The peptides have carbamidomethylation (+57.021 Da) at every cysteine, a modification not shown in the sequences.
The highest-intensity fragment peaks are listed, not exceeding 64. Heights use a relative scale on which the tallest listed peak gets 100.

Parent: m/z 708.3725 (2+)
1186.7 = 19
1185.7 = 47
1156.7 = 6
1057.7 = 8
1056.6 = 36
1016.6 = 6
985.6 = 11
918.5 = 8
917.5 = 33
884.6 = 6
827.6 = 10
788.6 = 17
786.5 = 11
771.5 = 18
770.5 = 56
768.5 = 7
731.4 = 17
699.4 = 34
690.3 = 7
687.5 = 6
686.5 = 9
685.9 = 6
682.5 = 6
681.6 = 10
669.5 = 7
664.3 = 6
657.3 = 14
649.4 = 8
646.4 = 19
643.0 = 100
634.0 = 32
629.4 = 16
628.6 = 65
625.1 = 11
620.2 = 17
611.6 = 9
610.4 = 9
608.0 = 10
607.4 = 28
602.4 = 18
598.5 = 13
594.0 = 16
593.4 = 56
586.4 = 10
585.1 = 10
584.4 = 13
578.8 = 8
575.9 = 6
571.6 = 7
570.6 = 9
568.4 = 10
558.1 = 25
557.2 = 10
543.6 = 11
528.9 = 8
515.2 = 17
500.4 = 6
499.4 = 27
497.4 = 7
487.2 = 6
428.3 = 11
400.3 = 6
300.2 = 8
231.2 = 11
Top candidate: AKEAVEAAGGTAEVI [99%]
Modified residues: none | Chemical formula: C60H102N16O23 | Error: +0.1 ppm | Intensity explained: 48% | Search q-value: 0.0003 | From protein: Large ribosomal subunit protein uL15 (rplO, P19946) | Location: 132-146 | Species: Bacillus subtilis | Observed mass: 1414.730 Da
Annotated peaks: 231.2 -> y(2), 400.3 -> b(4), 499.4 -> b(5), 500.4 -> b(5) 13C, 528.9 -> b(12)^2+, 593.4 -> b(13)^2+, 610.4 -> b(6)-18, 643.0 -> b(14)^2+, 646.4 -> y(7), 770.5 -> b(8), 771.5 -> b(8) 13C, 788.6 -> y(9), 827.6 -> b(9), 884.6 -> b(10), 917.5 -> y(10), 918.5 -> y(10) 13C, 985.6 -> b(11), 1016.6 -> y(11), 1056.6 -> b(12), 1057.7 -> b(12) 13C, 1185.7 -> b(13), 1186.7 -> b(13) 13C

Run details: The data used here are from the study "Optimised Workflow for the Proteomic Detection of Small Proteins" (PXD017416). The sample was prepared from Bacillus subtilis subsp. subtilis str. 168. Sample conditions: strain: 168 trp+; material: cells (intracellular proteins); extract: Arg-C digest; method: LTQ Orbitrap Elite, CID. The fragments were produced by CID. Fragment tolerance: 0.5 m/z.